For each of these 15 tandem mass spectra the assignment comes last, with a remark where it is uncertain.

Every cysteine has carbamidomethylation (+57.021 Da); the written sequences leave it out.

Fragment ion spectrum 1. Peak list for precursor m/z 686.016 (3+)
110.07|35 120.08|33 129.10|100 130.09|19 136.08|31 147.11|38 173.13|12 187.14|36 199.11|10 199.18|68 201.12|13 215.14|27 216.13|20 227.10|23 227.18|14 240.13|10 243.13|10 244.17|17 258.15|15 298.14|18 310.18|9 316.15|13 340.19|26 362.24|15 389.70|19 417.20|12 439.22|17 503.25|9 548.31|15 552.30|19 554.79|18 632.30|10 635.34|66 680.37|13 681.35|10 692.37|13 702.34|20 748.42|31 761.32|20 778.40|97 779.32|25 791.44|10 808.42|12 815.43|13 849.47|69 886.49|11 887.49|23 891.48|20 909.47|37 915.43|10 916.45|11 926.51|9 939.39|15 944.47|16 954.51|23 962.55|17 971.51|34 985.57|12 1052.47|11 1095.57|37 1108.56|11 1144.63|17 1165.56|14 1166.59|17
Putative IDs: unknown

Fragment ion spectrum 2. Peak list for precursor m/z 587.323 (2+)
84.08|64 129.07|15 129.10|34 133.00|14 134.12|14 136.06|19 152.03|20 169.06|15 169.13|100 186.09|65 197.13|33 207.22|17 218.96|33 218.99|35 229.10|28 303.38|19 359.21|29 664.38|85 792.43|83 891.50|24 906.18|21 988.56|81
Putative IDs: unknown

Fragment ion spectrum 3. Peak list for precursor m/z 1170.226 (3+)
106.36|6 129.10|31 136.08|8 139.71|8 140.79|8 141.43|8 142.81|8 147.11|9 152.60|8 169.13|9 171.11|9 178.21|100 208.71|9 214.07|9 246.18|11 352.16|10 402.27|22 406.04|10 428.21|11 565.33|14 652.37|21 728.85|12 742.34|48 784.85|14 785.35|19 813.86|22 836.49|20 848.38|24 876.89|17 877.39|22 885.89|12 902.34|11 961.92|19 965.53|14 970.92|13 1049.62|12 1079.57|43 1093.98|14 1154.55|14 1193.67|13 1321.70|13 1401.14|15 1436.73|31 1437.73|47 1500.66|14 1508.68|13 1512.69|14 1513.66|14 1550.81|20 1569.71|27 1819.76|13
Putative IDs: no confident match

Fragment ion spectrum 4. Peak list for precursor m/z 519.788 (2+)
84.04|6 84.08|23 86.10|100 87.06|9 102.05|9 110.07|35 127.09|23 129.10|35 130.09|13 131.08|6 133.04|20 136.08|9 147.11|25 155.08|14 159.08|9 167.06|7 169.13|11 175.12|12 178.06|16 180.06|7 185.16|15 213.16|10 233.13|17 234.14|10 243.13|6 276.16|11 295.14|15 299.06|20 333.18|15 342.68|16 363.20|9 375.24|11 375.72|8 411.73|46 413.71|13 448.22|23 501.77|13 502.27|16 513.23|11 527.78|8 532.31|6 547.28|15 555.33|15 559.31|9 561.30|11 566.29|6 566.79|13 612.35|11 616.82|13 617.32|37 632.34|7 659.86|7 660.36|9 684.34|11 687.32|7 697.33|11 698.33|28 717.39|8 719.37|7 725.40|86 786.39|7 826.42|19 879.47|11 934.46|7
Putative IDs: {"IVAAHGN(+0.98)SLR": "confident"}
Chemical formula: C44H75N15O14 | Theoretical neutral mass: 1037.5618 Da | Matched intensity: 25%
Fragment matches:
175.12	y1 +R
375.24	y3 +SL
547.28	y5 +GN(+0.98)
684.34	y6 +H
342.68	y6++
826.42	y8 +AA
413.71	y8++
213.16	b2 +IV
185.16	a2
86.10	imm L/I
110.07	imm H

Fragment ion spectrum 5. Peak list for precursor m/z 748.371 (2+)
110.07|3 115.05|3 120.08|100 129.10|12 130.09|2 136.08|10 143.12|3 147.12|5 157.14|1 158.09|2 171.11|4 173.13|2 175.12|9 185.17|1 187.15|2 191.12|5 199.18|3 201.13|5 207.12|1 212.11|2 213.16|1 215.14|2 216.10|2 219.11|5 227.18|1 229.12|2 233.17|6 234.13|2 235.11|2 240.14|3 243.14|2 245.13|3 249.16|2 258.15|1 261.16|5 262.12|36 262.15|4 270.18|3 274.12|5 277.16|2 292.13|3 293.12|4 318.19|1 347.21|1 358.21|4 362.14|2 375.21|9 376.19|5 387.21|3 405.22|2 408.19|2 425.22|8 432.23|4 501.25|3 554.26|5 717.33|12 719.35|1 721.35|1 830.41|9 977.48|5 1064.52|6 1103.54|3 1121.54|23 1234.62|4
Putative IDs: {"(+42.01)-AFLGSFLYEYSR via the M+1 peak": "confident"}
Chemical formula: C72H99N15O20 | Theoretical neutral mass: 1493.7191 Da | Matched intensity: 64%
Fragment matches:
175.12	y1 +R
262.15	y2 +S
425.22	y3 +Y
554.26	y4 +E
717.33	y5 +Y
830.41	y6 +L
977.48	y7 +F
1064.52	y8 +S
1121.54	y9 +G
1234.62	y10 +L
158.09	y1-NH3
245.13	y2-NH3
408.19	y3-NH3
1103.54	y9-H2O
143.12	internal LG-CO
171.11	internal LG
207.12	internal SF-CO
233.17	internal FL-CO
235.11	internal SF
240.14	internal LGS-H2O
249.16	internal LY-CO
258.15	internal LGS
261.16	internal FL
274.12	internal GSF-H2O
277.16	internal LY
292.13	internal GSF
293.12	internal YE
318.19	internal FLG
405.22	internal FLGS
120.08	imm F
136.08	imm Y

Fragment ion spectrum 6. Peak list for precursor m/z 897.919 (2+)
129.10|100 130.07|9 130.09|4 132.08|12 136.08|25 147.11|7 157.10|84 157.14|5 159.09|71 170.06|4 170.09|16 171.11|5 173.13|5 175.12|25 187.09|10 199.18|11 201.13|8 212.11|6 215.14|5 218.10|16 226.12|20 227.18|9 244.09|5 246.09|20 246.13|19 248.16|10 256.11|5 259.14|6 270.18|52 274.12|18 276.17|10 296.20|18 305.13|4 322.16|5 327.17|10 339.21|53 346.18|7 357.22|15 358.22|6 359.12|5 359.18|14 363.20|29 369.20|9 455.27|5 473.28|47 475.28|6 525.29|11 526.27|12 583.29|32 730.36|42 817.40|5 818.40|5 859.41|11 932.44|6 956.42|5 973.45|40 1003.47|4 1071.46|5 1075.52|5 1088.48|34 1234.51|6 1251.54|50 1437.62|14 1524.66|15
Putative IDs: {"(+42.01)-ILSWYDNEFGYSTR via the M+2 peak": "confident"}
Chemical formula: C83H113N19O26 | Theoretical neutral mass: 1791.8104 Da | Matched intensity: 39%
Fragment matches:
175.12	y1 +R
276.17	y2 +T
363.20	y3 +S
526.27	y4 +Y
583.29	y5 +G
730.36	y6 +F
859.41	y7 +E
973.45	y8 +N
1088.48	y9 +D
1251.54	y10 +Y
1437.62	y11 +W
1524.66	y12 +S
259.14	y2-NH3
346.18	y3-NH3
956.42	y8-NH3
1071.46	y9-NH3
1234.51	y10-NH3
359.12	internal DNE
136.08	imm Y
159.09	imm W

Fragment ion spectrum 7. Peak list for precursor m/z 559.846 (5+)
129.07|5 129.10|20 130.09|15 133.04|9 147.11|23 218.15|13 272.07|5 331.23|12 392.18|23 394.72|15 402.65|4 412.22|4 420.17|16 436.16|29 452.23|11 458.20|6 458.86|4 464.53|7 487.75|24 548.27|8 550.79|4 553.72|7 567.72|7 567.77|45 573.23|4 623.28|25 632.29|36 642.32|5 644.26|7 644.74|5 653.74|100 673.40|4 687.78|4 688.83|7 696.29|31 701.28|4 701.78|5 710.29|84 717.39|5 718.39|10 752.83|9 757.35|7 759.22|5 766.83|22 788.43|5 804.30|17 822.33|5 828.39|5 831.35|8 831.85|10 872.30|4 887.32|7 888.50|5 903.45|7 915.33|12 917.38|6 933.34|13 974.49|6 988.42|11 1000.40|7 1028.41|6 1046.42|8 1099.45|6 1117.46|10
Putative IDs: not identified

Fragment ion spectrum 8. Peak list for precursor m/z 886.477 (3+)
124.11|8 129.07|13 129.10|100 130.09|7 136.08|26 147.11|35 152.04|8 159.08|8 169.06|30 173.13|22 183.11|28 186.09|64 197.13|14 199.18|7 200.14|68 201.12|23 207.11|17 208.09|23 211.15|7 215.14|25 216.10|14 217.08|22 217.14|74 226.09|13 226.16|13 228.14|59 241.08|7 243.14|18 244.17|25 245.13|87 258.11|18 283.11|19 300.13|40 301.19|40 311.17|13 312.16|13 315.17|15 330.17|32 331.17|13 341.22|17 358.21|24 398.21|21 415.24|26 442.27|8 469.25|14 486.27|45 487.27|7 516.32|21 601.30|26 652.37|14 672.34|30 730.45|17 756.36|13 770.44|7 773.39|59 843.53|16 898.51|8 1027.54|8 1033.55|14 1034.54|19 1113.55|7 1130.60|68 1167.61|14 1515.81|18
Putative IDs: no confident match

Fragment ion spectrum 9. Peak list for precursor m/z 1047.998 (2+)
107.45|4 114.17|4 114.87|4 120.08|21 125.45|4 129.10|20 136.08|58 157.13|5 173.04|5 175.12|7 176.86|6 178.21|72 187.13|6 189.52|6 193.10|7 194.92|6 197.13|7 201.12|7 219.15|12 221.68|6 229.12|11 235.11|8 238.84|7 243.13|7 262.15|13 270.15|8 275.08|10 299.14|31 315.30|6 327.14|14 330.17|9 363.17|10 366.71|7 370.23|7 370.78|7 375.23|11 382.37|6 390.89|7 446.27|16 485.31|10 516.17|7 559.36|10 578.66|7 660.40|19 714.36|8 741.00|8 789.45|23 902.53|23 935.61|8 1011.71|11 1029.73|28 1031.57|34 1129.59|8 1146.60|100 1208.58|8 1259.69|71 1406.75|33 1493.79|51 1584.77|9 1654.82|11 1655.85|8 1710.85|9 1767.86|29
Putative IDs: {"YYGGCSFIDEIETLAISR via the M+1 peak": "confident"}
Chemical formula: C93H140N22O31S | Theoretical neutral mass: 2092.9776 Da | Matched intensity: 62%
Fragment matches:
175.12	y1 +R
262.15	y2 +S
375.23	y3 +I
446.27	y4 +A
559.36	y5 +L
660.40	y6 +T
789.45	y7 +E
902.53	y8 +I
1031.57	y9 +E
1146.60	y10 +D
1259.69	y11 +I
1406.75	y12 +F
1493.79	y13 +S
1710.85	y15 +GC
1767.86	y16 +G
327.14	b2 +YY
299.14	a2
201.12	internal IS
229.12	internal ID
235.11	internal SF
243.13	internal EI
275.08	internal GGC
120.08	imm F
136.08	imm Y

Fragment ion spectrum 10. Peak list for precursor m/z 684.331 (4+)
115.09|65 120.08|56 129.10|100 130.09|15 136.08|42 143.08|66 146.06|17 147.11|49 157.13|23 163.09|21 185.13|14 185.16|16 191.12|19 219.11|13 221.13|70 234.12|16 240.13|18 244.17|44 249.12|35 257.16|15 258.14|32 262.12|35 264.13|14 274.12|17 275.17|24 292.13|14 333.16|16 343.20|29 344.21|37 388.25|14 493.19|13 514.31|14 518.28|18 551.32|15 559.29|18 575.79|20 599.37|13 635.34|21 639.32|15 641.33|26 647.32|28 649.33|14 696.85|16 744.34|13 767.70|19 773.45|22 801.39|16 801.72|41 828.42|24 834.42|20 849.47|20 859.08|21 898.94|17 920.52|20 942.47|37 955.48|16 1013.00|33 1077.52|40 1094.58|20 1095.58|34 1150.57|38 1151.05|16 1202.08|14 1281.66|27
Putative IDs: no confident match

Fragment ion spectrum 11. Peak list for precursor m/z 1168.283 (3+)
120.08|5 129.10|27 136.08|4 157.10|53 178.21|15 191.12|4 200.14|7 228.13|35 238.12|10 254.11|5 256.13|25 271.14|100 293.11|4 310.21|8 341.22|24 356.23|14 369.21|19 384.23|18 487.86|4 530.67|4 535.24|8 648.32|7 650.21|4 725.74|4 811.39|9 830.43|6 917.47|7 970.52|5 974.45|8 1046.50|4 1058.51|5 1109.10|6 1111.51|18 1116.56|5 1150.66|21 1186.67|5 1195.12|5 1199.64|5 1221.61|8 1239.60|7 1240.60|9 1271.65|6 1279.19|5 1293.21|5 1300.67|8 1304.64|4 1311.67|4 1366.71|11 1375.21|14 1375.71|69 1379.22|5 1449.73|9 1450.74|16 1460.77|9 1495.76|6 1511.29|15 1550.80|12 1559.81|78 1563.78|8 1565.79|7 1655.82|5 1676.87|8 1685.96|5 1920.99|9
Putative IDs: no reliable match

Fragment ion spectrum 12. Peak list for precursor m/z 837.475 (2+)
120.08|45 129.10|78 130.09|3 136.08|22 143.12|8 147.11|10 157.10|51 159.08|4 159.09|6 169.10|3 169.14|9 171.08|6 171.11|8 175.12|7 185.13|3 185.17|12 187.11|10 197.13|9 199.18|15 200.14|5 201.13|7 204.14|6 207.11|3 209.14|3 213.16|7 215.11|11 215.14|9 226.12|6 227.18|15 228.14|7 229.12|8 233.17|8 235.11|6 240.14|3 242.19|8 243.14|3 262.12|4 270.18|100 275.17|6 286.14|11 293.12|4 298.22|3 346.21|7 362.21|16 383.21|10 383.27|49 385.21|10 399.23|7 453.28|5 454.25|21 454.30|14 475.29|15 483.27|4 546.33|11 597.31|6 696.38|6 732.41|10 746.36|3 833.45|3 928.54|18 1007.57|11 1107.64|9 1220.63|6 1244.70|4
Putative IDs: {"(+42.01)-IILAYEPVWAIGTGK via the M+1 peak": "confident"}
Chemical formula: C81H125N17O21 | Theoretical neutral mass: 1671.9236 Da | Matched intensity: 26%
Fragment matches:
147.11	y1 +K
204.14	y2 +G
362.21	y4 +GT
475.29	y5 +I
546.33	y6 +A
732.41	y7 +W
928.54	y9 +PV
129.10	y1-H2O
130.09	y1-NH3
187.11	y2-NH3
136.08	imm Y
159.09	imm W

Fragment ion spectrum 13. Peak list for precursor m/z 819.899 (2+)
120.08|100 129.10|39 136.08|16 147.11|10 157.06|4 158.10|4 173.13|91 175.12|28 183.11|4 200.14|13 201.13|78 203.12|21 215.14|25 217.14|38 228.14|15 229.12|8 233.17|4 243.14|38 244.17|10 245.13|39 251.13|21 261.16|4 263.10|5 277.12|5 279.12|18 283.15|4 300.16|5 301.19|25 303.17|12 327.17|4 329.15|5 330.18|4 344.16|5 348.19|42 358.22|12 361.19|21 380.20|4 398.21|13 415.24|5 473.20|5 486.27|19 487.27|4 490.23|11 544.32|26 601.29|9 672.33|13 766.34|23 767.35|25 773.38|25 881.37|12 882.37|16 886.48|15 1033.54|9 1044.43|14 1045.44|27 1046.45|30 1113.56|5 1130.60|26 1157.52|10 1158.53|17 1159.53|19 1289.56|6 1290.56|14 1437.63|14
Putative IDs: {"S(+79.97)IN(+0.98)LPFITADANGPK": "leaning", "S(+79.97)INLPFITADANGPK via the M+1 peak": "doubtful"}
Fragment matches under the best match:
147.11	y1 +K
244.17	y2 +P
301.19	y3 +G
415.24	y4 +N
486.27	y5 +A
601.29	y6 +D
672.33	y7 +A
773.38	y8 +T
886.48	y9 +I
1033.54	y10 +F
1130.60	y11 +P
129.10	y1-H2O
398.21	y4-NH3
1113.56	y11-NH3
183.11	b2-H3PO4
358.22	internal LPF
120.08	imm F
487.27	y5 13C

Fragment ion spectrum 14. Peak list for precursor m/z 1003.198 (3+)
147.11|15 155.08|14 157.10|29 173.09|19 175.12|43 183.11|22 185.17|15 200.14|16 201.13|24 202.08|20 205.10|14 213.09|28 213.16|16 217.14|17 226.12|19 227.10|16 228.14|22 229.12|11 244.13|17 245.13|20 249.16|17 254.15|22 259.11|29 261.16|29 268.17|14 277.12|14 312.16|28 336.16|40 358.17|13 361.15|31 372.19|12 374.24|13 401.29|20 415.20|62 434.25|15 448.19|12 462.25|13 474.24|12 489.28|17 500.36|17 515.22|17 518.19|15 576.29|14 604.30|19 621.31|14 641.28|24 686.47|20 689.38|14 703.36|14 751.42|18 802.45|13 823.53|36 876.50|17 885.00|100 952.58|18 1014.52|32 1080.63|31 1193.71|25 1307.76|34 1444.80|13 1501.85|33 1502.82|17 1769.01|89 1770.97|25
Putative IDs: unassigned

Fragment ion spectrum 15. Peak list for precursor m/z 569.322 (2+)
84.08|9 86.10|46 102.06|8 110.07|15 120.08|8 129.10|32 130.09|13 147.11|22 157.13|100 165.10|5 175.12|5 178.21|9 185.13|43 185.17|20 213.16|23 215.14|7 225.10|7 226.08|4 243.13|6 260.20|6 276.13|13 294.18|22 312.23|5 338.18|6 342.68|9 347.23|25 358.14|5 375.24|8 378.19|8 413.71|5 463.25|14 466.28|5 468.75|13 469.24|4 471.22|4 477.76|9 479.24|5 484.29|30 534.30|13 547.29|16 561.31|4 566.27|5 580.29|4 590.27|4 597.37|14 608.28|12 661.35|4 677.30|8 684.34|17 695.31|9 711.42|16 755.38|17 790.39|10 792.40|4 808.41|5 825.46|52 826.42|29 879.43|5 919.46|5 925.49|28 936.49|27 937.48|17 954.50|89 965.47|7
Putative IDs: {"VIVAAHGN(+0.98)SLR": "confident"}
Chemical formula: C49H84N16O15 | Theoretical neutral mass: 1136.6302 Da | Matched intensity: 27%
Fragment matches:
175.12	y1 +R
375.24	y3 +SL
547.29	y5 +GN(+0.98)
684.34	y6 +H
342.68	y6++
755.38	y7 +A
378.19	y7++
826.42	y8 +A
413.71	y8++
925.49	y9 +V
463.25	y9++
213.16	b2 +VI
312.23	b3 +V
808.41	y8-H2O
185.17	a2
86.10	imm L/I
110.07	imm H

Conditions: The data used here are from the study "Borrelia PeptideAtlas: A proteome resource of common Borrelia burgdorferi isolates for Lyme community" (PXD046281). Sample species: Borreliella burgdorferi.